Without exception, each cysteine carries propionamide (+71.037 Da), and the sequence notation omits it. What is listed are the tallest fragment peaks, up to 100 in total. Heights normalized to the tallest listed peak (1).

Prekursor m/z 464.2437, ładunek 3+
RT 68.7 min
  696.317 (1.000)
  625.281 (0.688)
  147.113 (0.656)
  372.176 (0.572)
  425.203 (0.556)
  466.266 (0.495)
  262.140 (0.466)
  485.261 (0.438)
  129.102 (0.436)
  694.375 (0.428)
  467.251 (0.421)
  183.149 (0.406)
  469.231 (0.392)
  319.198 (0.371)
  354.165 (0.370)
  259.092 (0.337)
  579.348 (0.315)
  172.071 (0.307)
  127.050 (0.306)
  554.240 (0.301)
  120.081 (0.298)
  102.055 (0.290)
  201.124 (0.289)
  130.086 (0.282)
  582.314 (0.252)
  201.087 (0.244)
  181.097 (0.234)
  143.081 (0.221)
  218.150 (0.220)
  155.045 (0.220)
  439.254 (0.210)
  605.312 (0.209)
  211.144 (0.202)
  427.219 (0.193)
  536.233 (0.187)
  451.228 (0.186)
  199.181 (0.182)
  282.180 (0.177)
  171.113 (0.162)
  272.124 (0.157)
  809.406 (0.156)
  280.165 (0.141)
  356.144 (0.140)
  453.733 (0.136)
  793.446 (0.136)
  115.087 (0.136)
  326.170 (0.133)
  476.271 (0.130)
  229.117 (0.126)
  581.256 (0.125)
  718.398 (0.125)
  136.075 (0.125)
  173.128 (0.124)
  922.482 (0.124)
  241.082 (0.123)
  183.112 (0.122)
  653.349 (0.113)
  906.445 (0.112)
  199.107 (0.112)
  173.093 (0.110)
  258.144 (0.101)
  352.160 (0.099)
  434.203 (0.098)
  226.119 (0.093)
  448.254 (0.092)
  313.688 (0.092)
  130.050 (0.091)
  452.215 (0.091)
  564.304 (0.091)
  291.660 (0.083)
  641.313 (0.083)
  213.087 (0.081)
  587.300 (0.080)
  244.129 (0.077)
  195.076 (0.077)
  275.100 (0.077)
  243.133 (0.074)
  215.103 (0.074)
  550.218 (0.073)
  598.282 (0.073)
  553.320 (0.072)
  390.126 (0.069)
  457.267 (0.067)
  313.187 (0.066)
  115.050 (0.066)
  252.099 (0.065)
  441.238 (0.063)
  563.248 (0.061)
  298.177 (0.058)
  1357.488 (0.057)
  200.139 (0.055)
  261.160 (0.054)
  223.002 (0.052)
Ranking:
- EEIIPLAAEYDK (99%)
PTMs: none
Elemental formula: C63H99N13O22
Calculated monoisotopic mass: 1389.7028 Da
Mass error: +4.7 ppm
Explained intensity: 53%
Bonds covered: 10 of 11
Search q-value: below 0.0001
Protein: Medium-chain specific acyl-CoA dehydrogenase, mitochondrial (ACADM, Q3SZB4)
Position in protein: 58-69
Organism: Bos taurus
Observed mass: 1389.709 Da
Order not shown by the fragments: none
Fragment annotation: y1 (147.11); y2 (262.14); y3 (425.20); y4 (554.24); y5 (625.28); y6 (696.32); y7 (809.41); y8 (906.45); y8^2+ (453.73); b2 (259.09); b3 (372.18); b4 (485.26); b5 (582.31); y1-H2O (129.10); y1-NH3 (130.09); y2-H2O (244.13); y4-H2O (536.23); b2-H2O (241.08); b3-H2O (354.17); b4-H2O (467.25); b5-H2O (564.30); a1 (102.06); a4 (457.27); internal-AA-CO (115.09); internal-AA (143.08); internal-AE-CO (173.09); internal-IP-CO (183.15); internal-AE (201.09); internal-IP (211.14); internal-EI (243.13); internal-AAE (272.12); internal-PLA (282.18); imm(Y) (136.08)
Probable second peptide in the scan: GNPTVEVDLFTAK/3 at m/z 464.25, with b2 (172.07); y2 (218.15); y3 (319.20); y4 (466.27); y5 (579.35); b6 (598.28); y6 (694.38); y7 (793.45); y8 (922.48)

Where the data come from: The sample originates from Bos taurus. Conditions of this sample: strain: German Holstein; material: kidney cortex and medulla; medium: total mixed ration, 15% crude protein. Digestion protease: trypsin. Instrument | Q Exactive HF.